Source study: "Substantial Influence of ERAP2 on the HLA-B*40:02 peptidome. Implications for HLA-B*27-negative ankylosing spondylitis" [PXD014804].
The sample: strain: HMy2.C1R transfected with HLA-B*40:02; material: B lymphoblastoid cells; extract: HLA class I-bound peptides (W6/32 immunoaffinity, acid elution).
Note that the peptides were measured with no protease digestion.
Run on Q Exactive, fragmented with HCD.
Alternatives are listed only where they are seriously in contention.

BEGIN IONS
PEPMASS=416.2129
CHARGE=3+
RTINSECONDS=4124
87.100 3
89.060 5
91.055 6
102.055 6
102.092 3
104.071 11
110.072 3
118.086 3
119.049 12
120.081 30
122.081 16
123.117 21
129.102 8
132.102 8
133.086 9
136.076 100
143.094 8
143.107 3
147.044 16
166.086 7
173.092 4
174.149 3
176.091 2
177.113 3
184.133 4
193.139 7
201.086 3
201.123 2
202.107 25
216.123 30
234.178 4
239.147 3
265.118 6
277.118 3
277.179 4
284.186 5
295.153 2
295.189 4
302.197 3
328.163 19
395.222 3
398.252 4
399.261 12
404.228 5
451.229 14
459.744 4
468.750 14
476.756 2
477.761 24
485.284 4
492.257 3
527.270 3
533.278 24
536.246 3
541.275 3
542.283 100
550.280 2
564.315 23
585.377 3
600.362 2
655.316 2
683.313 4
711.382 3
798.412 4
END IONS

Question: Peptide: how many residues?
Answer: The peptide has 9 residues.

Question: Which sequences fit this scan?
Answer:
1. YERSFLREF | confident

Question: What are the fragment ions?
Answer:
102.055 immonium E
120.081 immonium F
136.076 immonium Y
166.086 y1
265.118 a2
277.118 y2-H2O
451.229 y3
476.756 b7++
477.761 y7++
533.278 y8-H2O++
536.246 b4
541.275 b8++
542.283 y8++
564.315 y4
655.316 a5
683.313 b5
711.382 y5
798.412 y6

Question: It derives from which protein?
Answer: Anaphase-promoting complex subunit 2 (ANAPC2, Q9UJX6), residues 281 to 289.

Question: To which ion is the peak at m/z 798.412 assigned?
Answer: The annotation at m/z 798.412 is y6, which stands for the last 6 residues (SFLREF), charge 1+.

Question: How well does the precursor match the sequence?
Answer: We calculate m/z 416.2120, so the error is +2.1 ppm.